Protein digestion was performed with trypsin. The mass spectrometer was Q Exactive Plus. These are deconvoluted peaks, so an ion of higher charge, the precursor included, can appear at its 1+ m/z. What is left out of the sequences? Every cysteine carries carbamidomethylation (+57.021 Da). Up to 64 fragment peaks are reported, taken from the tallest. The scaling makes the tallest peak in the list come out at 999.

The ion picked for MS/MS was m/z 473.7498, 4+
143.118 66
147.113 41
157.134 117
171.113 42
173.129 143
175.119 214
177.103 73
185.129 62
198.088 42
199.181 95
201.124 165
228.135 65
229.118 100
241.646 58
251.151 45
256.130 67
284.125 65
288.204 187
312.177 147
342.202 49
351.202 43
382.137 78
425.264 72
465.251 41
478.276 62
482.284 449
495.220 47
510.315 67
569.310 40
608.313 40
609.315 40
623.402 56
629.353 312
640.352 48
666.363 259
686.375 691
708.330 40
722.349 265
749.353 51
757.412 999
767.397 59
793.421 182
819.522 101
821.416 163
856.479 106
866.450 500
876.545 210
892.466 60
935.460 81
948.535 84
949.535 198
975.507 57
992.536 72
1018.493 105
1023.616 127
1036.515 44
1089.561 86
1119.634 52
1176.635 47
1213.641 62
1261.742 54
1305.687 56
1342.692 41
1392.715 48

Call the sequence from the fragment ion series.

Precursor m/z = 473.7498, charge = 4+, neutral mass = 1890.970 Da.

Starting from water plus a proton (19.018), the y series reads from the C-terminus:
y1 175.119: +156.101 = R
y2 312.177: +137.058 = H
y3 425.264: +113.087 = L/I
y4 482.284: +57.020 = G
y5 629.353: +147.069 = F
y6 686.375: +57.022 = G
y7 757.412: +71.037 = A
y8 856.479: +99.067 = V
Mass difference, last y ion to MH+: 1035.50 = a gap (residues unknown)

In the b series, reading runs from the N-terminus and begins at a proton (1.007):
b ion 228.135: +227.128 = possibly A + R, or L/I + N, or Q + V (order not shown)
b ion 478.276: +250.141 = possibly H + L/I (order not shown)
b ion 722.349: +244.073 = possibly D + E, or M(+15.99) + P (order not shown)
b ion 821.416: +99.067 = V
b ion 935.460: +114.044 = N
b ion 1036.515: +101.055 = T

The steps fix [227.128][250.141][244.073]VNTVAGFGLHR, where a mass stands for residues that they leave open. Leu and Ile weigh the same, so both are written L.

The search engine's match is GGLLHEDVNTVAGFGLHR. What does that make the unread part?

GGL accounts for the 227.128 gap (calc. 227.127).
LH accounts for the 250.141 gap (calc. 250.143).
ED accounts for the 244.073 gap (calc. 244.070).
The whole peptide comes to 1890.970 Da, against 1890.970 measured.

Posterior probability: 99%
Peak identities:
y(1)	175.119
y(2)	312.177
y(3)	425.264
y(4)	482.284
y(4)^2	241.646
y(5)	629.353
y(6)	686.375
y(7)	757.412
y(8)	856.479
b(3)	228.135
b(5)	478.276
b(7)	722.349
b(8)	821.416
b(9)	935.460
b(10)	1036.515
b(10)-H2O	1018.493
a(8)	793.421
internal GL-CO	143.118
internal GL	171.113
internal TV-CO	173.129
internal TV	201.124
internal LH	251.151
internal HED	382.137
internal LHED	495.220